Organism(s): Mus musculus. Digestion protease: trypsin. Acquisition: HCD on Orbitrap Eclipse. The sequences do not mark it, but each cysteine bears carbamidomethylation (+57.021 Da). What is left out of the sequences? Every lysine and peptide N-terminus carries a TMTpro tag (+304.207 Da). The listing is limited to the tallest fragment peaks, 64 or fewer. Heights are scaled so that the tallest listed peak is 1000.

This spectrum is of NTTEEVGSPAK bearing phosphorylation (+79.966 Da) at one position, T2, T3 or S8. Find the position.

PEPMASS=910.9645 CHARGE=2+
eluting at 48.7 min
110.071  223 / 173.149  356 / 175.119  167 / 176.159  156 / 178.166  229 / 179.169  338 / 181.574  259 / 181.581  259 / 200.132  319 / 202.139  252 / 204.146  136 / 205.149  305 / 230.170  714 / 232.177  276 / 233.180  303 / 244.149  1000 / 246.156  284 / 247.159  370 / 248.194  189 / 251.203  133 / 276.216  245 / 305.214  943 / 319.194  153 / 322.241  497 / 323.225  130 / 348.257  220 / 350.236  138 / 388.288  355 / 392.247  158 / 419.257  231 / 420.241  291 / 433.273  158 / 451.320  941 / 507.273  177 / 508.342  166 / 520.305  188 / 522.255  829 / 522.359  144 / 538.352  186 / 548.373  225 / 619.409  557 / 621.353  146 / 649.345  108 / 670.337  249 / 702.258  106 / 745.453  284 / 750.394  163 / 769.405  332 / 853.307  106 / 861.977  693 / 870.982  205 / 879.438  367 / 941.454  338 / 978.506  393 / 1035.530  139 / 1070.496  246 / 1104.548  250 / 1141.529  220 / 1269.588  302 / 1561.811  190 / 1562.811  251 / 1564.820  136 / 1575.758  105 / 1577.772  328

The modification is on S8: NTTEEVGS(ph)PAK. The signal assigned to b4 at 750.394, b5 at 879.438 and b6 at 978.506 is compatible with S8 and not with T3. It is S8, and not T2, that fits b2 at 520.305, b5 at 879.438 and b6 at 978.506.

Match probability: 99%
Peak identities: cleaved tag (305.214); b1 (419.257); y1 (451.320); b2 (520.305); y2 (522.359); y3 (619.409); b3 (621.353); y5-H3PO4 (745.453); b4 (750.394); prec-H3PO4 2+ (861.977); b5 (879.438); b6 (978.506); b7 (1035.530); b8-H3PO4 (1104.548)